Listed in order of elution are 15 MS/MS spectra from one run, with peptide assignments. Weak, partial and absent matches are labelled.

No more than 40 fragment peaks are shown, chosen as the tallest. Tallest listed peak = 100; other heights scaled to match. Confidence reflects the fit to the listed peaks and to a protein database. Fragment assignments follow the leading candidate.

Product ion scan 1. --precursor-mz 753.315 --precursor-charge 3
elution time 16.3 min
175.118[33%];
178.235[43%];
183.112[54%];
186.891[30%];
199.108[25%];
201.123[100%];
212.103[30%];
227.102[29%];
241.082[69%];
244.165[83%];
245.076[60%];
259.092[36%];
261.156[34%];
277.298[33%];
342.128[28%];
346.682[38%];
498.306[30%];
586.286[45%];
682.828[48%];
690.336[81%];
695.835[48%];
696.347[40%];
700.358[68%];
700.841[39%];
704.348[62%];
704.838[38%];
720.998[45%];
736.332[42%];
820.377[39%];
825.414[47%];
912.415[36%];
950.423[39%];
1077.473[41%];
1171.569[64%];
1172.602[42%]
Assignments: no assignments
Sequences that fit: none found

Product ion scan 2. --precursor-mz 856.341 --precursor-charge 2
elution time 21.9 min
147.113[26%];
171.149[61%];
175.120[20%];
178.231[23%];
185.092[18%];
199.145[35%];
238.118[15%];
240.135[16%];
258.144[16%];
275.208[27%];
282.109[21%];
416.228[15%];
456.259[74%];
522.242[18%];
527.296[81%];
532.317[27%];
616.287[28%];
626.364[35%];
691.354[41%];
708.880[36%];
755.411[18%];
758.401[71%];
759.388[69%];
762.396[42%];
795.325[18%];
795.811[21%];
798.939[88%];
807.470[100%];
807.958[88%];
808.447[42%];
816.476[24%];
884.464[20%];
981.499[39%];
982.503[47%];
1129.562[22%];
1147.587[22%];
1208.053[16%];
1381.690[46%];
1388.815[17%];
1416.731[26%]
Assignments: no assignments
Sequences that fit: no confident match

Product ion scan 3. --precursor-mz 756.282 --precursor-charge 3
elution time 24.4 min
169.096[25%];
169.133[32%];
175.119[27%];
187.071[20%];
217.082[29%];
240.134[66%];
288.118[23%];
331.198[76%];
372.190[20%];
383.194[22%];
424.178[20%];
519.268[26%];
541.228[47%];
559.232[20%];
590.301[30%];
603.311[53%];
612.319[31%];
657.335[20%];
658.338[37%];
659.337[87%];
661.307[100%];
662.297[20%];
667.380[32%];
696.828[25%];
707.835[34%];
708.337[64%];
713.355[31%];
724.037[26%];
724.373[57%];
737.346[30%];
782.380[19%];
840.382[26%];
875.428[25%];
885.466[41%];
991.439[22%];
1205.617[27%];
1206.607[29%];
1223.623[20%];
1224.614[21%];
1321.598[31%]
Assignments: no assignments
Sequences that fit: none found

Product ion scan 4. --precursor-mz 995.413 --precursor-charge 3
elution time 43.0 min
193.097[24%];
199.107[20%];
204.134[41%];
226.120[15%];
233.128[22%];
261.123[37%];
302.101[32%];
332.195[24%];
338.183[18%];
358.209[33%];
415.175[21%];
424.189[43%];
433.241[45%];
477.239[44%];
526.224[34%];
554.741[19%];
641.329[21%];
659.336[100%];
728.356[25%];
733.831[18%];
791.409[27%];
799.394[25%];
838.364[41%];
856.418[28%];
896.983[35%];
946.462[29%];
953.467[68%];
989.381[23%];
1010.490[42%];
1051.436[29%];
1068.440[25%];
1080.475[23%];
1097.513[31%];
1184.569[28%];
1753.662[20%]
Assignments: no assignments
Sequences that fit: no peptide assigned

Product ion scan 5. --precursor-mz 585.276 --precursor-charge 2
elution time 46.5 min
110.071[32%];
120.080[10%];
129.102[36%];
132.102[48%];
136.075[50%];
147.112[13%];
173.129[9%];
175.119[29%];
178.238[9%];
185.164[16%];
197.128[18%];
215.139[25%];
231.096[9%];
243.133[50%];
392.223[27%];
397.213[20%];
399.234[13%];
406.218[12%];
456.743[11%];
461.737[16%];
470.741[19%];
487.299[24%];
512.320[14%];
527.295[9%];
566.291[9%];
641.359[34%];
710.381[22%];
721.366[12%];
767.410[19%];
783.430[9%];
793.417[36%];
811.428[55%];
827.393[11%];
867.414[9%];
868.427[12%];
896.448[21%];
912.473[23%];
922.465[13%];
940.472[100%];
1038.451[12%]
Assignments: 132.102 is y1 | 243.133 is b2 | 399.234 is b3 | 512.320 is b4 | 641.359 is b5 | 1038.451 is b8 | 710.381 is b6-H3PO4 | 811.428 is b7-H3PO4 | 406.218 is b7-H3PO4++ | 940.472 is b8-H3PO4 | 470.741 is b8-H3PO4++ | 215.139 is a2 | 231.096 is internal-TE
Sequences that fit:
1. LERIES(ph)TEI	highly likely
2. LERIEST(ph)EI	less likely
Localization is not certain.
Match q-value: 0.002
Source protein: Leucine zipper putative tumor suppressor 3 (Lzts3, A2AHG0)
Protein positions: 692-700

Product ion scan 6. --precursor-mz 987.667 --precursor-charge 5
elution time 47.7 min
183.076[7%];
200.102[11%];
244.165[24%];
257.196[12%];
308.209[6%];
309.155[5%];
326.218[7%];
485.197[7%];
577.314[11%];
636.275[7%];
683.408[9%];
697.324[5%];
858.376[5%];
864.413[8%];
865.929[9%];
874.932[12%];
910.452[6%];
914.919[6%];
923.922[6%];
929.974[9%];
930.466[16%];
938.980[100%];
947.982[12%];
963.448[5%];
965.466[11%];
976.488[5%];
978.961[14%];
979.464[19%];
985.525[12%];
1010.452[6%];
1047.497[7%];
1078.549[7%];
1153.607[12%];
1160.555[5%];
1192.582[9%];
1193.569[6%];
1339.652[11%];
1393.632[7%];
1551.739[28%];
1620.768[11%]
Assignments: no assignments
Sequences that fit: not identified

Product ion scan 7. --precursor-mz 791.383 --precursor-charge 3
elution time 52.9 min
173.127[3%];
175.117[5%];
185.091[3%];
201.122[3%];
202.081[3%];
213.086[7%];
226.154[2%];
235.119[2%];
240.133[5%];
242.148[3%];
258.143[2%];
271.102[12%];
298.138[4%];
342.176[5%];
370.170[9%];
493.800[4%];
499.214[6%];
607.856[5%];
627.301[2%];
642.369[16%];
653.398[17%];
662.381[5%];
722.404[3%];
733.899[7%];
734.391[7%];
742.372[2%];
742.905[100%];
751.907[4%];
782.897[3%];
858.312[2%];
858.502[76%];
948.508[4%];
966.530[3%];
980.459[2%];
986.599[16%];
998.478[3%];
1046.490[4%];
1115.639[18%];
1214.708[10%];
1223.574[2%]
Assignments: 653.398 is y6 | 1046.490 is y9 | 242.148 is b3 | 948.508 is y9-H3PO4
Sequences that fit:
1. GAISPDVESQDKVPDT(ph)PPAQLK	about even
2. GAIS(ph)PDVESQDKVPDTPPAQLK	less likely
Localization is not certain.

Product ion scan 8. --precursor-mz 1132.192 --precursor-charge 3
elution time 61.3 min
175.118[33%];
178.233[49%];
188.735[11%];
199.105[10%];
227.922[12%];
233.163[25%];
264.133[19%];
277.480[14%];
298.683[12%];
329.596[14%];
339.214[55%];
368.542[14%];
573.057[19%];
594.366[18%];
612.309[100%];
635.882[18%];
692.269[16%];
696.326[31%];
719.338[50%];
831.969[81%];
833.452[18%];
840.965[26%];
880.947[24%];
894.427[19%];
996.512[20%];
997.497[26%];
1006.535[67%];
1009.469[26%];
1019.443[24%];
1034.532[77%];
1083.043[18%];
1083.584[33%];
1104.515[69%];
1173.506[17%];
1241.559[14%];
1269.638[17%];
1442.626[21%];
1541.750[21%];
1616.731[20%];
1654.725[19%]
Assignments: no assignments
Sequences that fit: unknown

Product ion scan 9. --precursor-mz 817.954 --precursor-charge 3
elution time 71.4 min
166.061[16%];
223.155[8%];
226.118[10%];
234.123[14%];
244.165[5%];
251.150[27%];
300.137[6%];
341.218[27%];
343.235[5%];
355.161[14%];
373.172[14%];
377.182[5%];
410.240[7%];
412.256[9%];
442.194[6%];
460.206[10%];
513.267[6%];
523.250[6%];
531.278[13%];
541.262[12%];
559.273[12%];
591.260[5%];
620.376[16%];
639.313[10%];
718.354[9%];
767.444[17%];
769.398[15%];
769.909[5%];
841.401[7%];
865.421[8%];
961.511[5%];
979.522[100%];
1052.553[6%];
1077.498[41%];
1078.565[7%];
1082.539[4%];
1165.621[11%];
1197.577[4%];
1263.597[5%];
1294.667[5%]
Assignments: no assignments
Sequences that fit: no confident match

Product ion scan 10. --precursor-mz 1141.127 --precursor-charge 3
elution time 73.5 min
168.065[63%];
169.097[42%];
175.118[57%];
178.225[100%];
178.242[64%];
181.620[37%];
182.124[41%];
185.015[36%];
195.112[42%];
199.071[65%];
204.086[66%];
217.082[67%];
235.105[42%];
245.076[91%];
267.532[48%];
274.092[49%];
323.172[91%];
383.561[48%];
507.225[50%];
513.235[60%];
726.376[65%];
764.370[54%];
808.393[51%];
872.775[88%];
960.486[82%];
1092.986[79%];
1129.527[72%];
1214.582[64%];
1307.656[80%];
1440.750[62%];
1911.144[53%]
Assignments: no assignments
Sequences that fit: no reliable match

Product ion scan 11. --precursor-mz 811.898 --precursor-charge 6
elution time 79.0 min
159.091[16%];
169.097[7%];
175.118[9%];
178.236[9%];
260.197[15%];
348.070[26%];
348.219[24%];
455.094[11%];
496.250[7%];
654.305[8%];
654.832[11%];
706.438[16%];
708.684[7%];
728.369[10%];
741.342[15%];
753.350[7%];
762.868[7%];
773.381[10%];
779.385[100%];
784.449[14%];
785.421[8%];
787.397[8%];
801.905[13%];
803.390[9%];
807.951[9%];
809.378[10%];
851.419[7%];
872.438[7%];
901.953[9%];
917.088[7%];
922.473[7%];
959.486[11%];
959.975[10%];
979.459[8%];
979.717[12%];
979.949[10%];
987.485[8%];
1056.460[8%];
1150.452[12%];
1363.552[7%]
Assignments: no assignments
Sequences that fit: no confident match

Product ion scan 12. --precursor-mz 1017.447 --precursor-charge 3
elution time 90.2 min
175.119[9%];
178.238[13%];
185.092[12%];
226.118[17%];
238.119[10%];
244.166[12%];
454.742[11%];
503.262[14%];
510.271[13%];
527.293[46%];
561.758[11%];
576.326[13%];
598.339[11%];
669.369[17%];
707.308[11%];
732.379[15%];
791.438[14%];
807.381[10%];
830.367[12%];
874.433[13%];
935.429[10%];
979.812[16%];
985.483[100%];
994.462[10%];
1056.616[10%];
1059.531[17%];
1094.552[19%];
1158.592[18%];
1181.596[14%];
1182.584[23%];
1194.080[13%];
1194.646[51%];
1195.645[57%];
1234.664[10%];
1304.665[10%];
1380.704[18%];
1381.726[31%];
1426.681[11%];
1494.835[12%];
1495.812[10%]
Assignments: no assignments
Sequences that fit: none found

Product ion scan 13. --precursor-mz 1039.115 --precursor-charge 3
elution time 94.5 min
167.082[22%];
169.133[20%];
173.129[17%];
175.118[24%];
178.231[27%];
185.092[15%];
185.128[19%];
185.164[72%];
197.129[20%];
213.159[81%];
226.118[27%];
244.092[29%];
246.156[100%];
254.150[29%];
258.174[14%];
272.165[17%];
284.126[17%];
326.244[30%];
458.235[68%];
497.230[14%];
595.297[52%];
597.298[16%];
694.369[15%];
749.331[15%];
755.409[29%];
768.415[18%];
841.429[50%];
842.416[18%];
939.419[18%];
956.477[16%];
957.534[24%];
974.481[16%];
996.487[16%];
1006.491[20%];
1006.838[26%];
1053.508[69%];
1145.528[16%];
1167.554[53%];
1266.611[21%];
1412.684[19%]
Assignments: no assignments
Sequences that fit: no reliable match

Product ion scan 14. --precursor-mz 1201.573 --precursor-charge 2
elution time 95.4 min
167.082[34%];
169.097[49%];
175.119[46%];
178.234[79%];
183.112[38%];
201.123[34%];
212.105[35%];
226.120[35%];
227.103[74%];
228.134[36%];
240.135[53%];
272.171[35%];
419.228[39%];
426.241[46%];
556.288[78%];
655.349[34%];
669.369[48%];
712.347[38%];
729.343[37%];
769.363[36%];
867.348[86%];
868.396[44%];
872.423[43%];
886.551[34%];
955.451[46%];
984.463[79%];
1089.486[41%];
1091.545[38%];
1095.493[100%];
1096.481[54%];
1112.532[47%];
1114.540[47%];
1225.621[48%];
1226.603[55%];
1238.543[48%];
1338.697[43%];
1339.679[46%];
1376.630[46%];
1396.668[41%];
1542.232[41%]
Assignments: no assignments
Sequences that fit: unassigned

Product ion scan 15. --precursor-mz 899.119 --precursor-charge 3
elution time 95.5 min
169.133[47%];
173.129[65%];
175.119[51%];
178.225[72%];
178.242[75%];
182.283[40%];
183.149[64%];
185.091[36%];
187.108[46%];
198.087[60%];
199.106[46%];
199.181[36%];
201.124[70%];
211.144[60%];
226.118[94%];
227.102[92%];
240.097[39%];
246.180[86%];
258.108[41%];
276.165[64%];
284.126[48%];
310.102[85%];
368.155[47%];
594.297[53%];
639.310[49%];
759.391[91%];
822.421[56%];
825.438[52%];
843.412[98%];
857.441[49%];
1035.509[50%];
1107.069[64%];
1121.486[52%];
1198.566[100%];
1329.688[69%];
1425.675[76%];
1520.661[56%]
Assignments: no assignments
Sequences that fit: unassigned

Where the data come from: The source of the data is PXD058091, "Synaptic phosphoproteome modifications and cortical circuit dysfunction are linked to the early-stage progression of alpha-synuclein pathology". Taxonomy: Mus musculus. Sample details: strain: C57; material: sensorimotor cortex homogenate; treatment: alpha-synuclein preformed fibrils; time: 3 months post-injection; extract: phosphopeptide enrichment (PolyMAC). Peptides were generated by digestion with trypsin. Instrument: Orbitrap Fusion Lumos (fragmentation by HCD).